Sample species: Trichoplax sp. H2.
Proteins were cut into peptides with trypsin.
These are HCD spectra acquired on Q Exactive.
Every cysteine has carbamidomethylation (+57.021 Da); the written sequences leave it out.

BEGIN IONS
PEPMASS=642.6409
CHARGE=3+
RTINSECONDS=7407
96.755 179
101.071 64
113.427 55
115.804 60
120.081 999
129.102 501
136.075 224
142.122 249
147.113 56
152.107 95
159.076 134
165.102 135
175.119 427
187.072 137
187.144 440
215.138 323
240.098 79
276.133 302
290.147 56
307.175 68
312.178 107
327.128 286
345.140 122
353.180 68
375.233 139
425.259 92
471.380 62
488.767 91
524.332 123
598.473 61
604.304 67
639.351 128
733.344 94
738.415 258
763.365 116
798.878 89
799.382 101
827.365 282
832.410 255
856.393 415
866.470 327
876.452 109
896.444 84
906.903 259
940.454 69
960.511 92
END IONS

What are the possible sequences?
LTDDADATYKVENDSLR
Posterior probability: 0.99

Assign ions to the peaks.
187.144 (a2), 175.119 (y1), 856.393 (y15++), 215.138 (b2), 906.903 (y16++), 832.410 (y7), 136.075 (immonium Y), 375.233 (y3), 799.382 (y14++ 13C), 733.344 (y6), 960.511 (y8), 798.878 (y14++), 604.304 (y5)

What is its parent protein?
von Willebrand factor A domain-containing protein 8 (TRIADDRAFT_52086, B3RLQ7, Trichoplax adhaerens), residues 693 to 709.